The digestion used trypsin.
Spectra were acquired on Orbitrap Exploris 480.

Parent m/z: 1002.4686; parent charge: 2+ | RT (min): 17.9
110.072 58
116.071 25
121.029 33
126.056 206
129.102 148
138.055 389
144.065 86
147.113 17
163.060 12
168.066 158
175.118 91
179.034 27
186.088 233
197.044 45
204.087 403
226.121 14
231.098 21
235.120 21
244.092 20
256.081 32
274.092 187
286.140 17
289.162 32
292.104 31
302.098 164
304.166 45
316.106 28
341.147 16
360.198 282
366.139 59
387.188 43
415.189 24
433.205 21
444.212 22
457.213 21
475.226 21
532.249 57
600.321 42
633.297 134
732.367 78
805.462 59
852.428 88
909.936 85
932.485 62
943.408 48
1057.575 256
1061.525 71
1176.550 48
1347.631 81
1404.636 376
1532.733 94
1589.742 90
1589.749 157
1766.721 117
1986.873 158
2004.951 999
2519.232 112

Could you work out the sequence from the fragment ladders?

Neutral mass 2002.923 Da (precursor m/z 1002.4686, 2+).

Start at 19.018 (water plus a proton) and follow the y series from the C-terminus:
y1 175.118: +156.100 = R
y(n) 289.162: +114.044 = perhaps N, or G + G
y(n) 360.198: +71.036 = A
y(n) 475.226: +115.028 = perhaps D
y(n) 532.249: +57.023 = G
y(n) 633.297: +101.048 = T
y(n) 732.367: +99.070 = V
y(n) 932.485: +200.118 = a gap consistent with L/I + S, or T + V
y(n) 1061.525: +129.040 = E
y(n) 1176.550: +115.025 = D
y(n) 1347.631: +171.081 = a gap consistent with G + N
y(n) 1404.636: +57.005 = G
y(n) 1532.733: +128.097 = K
y(n) 1589.749: +57.016 = G
Subtracting the last y ion from MH+: 414.18 = an unassigned stretch

b ions in order from the N-terminus, measured from a proton (1.007):
b(n) 302.098: +301.091 = a gap consistent with D + W
b(n) 415.189: +113.091 = L/I
b(n) 943.408: +528.219 = an unassigned stretch

Partial sequence: [301.091]LGKG[171.081]DE[200.118]VTG[115.028]A[114.044]R. Mass does not tell L from I, so L stands for either.

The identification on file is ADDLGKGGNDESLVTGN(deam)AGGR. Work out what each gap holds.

301.091: ADD, 301.091 by calculation
171.081: GN, 171.064 by calculation
200.118: SL, 200.116 by calculation
115.028: N(deam), 115.027 by calculation
114.044: GG, 114.043 by calculation
Total: 2002.919 Da calculated, 2002.923 Da from the precursor.

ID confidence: 0.99
Fragment ions: 175.12 is y1; 186.09 is internal-AGG; 244.09 is internal-GN(deam)A; 286.14 is internal-DLG; 289.16 is y3; 302.10 is b3; 360.20 is y4; 387.19 is a4; 415.19 is b4; 475.23 is y5; 532.25 is y6; 633.30 is y7; 732.37 is y8; 932.49 is y10; 943.41 is b10; 1061.53 is y11; 1176.55 is y12; 1347.63 is y14; 1404.64 is y15; 1532.73 is y16; 1589.75 is y17